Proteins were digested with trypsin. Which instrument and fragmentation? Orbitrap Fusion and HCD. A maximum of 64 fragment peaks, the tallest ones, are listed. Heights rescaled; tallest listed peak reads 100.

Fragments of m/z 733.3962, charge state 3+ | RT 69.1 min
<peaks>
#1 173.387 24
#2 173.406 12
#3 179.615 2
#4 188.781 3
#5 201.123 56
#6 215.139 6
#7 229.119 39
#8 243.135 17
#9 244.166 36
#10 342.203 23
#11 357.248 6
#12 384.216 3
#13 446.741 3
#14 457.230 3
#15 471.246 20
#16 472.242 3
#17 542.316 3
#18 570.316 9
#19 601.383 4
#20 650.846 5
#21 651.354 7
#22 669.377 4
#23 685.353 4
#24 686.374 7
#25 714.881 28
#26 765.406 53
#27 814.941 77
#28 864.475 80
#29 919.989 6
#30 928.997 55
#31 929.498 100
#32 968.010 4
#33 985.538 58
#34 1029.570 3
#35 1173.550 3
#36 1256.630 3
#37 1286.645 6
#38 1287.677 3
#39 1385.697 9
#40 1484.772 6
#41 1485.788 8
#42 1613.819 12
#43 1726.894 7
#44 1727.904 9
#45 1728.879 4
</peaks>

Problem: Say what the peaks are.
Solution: y2 +PK (244.17) | y3 +L (357.25) | y11 2+ (650.85) | y12 2+ +A (686.37) | y13 2+ +G (714.88) | y14 2+ +T (765.41) | y15 2+ +V (814.94) | y16 2+ +V (864.48) | y17 2+ +E (929.00) | y18 2+ +L (985.54) | b2 +DI (229.12) | b3 +L (342.20) | b4 +E (471.25) | b5 +V (570.32) | b6 +V (669.38) | y17-H2O 2+ (919.99) | a2 (201.12) | a5 (542.32) | LE-CO internal (215.14) | LE internal (243.14) | y17 2+ 13C (929.50)

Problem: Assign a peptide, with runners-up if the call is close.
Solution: DILEVVTGAGERLDEIMLPK (confidence 99%)

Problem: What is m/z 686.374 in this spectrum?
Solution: m/z: 686.374 | Ion: y12 2+ | Description: the last 12 residues (AGERLDEIMLPK), charge 2+

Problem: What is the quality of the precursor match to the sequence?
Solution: Taking 733.3961 as the calculated m/z, the error equals +0.2 ppm.

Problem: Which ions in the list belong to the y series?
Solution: y2, y3, y11, y12, y13, y14, y15, y16, y17 and y18.